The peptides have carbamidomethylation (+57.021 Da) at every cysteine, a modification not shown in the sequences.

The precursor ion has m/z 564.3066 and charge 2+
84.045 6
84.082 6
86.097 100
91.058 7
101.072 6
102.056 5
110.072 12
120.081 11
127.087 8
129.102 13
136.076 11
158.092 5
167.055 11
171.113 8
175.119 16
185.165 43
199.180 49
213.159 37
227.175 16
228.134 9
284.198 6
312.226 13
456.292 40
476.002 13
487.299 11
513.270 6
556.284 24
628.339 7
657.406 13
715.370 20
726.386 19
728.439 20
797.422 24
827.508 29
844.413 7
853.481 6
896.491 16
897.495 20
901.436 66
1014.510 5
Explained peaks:
| m/z | ion |
|---|---|
| 175.119 | y_1 +R |
| 456.292 | y_4 +PLA |
| 628.339 | y_6 +GD |
| 715.370 | y_7 +S |
| 844.413 | y_8 +E |
| 901.436 | y_9 +G |
| 1014.510 | y_10 +L |
| 227.175 | b_2 +LL |
| 284.198 | b_3 +G |
| 158.092 | y_1-NH3 |
| 199.180 | a_2 |
| 171.113 | int LG |
| 84.045 | Imm-E-H2O |
| 86.097 | Imm-L/I |
| 102.056 | Imm-E |
ID: LLGESGDPLAR (confident)
Modified residues: none; Molecular formula: C48H82N14O17; Share of listed intensity explained: 48%; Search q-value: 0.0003; Observed mass: 1126.599 Da; Stretches of unproven order: G6-D7, P8-A10

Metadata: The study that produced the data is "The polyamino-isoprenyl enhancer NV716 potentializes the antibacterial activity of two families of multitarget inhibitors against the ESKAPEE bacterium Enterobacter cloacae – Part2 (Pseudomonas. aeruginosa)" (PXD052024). The origin of the sample is Pseudomonas aeruginosa BWHPSA046. Experimental condition: strain: PAO1; material: total cell lysate; extract: streptavidin enrichment of desthiobiotin-clicked proteins. The protease here was trypsin. Mass spectrometer: Q Exactive Plus. Fragment m/z values are singly charged equivalents where a charge could be assigned, and as recorded otherwise.